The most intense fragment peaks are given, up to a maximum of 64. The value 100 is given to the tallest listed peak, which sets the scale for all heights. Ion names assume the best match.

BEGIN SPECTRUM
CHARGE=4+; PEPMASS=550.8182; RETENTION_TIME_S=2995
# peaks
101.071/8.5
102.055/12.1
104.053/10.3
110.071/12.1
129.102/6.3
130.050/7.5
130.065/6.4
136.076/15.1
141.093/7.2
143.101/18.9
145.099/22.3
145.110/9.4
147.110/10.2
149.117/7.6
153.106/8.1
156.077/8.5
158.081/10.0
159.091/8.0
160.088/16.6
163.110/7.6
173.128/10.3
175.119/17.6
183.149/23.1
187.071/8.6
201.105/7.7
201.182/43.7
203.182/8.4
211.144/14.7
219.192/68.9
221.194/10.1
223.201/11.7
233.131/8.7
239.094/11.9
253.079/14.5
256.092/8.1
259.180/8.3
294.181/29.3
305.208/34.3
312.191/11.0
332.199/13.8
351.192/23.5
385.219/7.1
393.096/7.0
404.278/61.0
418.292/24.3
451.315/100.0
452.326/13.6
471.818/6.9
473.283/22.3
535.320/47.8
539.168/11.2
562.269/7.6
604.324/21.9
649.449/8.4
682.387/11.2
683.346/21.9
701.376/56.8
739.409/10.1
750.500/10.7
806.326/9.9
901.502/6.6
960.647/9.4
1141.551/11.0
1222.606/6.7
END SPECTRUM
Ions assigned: y1+ at 451.315, b1+ at 404.278, b2+ at 535.320, int PLT-H2O at 294.181, E immonium at 102.055, b3+ at 682.387, b8+ at 1141.551, int PLT at 312.191, y4+ at 750.500, M immonium at 104.053, b4+ at 739.409, y6+ at 960.647, y3+ at 649.449, y6-H2O++ at 471.818, b9-H2O+ at 1222.606
Leading candidate: [iTRAQ8plex]-VMFGEGTDVPLTVVK[iTRAQ8plex]
ID confidence: 99%
Lower-ranked matches: nothing close
PTMs: an iTRAQ 8-plex tag on the N-terminus and an iTRAQ 8-plex tag on K15
Calculated mass: 2199.2435 Da
Matched intensity: 32%
Backbone bonds with an ion: 9 of 14
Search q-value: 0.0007
Protein match: Probable arginine--tRNA ligase, cytoplasmic (C7M84_018799, A0A423SGK5)
Location: 369-383
Organism: Penaeus vannamei
Observed mass: 2199.244 Da
Order not fixed by the main ion series: E5-D8, P10-L11

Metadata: Sample origin: Penaeus vannamei. Sample details: material: hepatopancreas; treatment: white spot syndrome virus infection; time: 12 h post infection. Digestion was done with trypsin. Data acquired on Q Exactive HF.